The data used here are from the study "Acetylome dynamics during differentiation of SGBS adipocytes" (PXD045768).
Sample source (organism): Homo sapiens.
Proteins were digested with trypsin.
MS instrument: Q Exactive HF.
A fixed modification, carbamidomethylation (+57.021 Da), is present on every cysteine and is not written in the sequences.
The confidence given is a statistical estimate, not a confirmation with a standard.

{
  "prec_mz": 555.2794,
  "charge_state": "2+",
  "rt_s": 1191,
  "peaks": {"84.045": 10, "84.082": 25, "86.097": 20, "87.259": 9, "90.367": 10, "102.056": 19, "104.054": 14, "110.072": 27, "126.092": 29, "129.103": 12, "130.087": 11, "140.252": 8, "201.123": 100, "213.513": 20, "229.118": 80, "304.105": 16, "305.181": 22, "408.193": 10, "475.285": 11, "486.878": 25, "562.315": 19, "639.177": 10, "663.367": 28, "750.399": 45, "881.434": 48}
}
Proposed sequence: VEMSTSK(ac)TGK (confident)
Molecular formula: C45H80N12O18S | Precursor mass error: +0.7 ppm | Share of listed intensity explained: 75% | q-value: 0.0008 | Peptide ends: one end was not made by the enzyme | Order taken from the database: V1-E2, T8-K10
Fragment matches:
84.05,imm. E-H2O
84.08,imm. K-NH3
102.06,imm. E
104.05,imm. M
126.09,imm. K(ac)-NH3
129.10,y1-H2O
130.09,y1-NH3
201.12,a2
229.12,b2
305.18,y3
475.29,y4
562.32,y5
663.37,y6
750.40,y7
881.43,y8